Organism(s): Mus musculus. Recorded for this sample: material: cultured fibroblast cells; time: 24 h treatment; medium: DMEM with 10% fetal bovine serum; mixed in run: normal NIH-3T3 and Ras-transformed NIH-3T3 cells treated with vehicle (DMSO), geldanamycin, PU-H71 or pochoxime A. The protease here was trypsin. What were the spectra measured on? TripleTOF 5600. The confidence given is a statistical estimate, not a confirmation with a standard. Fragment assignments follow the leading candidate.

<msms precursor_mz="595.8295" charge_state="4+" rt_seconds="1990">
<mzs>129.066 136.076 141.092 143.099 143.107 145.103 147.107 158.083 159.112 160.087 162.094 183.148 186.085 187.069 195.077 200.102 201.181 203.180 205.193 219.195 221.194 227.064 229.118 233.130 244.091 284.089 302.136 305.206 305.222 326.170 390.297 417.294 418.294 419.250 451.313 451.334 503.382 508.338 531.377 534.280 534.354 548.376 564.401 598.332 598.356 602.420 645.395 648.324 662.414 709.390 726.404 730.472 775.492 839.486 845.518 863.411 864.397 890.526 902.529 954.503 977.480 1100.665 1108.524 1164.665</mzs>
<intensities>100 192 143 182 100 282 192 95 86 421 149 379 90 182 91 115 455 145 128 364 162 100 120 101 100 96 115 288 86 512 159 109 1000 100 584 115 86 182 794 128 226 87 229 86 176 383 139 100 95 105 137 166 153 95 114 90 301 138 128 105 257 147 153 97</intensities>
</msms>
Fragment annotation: y1 (451.31), y2 (598.36), y3 (726.40), y4 (839.49), y5 (954.50), y7 (1164.67), b1 (418.29), b2 (531.38), b3 (602.42), b4 (730.47), b5 (845.52), b6 (902.53), y2-CH4SO (534.35), y3-CH4SO (662.41), y3-NH3 (709.39), y4-CH4SO (775.49), a1 (390.30), a2 (503.38), int(GEG) (244.09), int(PID) (326.17)
Match: [+304.2054]-ILAQDGEGQPIDIQM[+15.9949]K[+304.2054]
Conf.: 99%
Other candidates: none
Modifications: an iTRAQ 8-plex tag on the N-terminus, oxidation on M15 and an iTRAQ 8-plex tag on K16
Calculated mass: 2379.2929 Da
Mass error: -1.7 ppm
Explained intensity: 42%
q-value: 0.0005
Protein: Filamin-B (Flnb, Q80X90)
Species: Mus musculus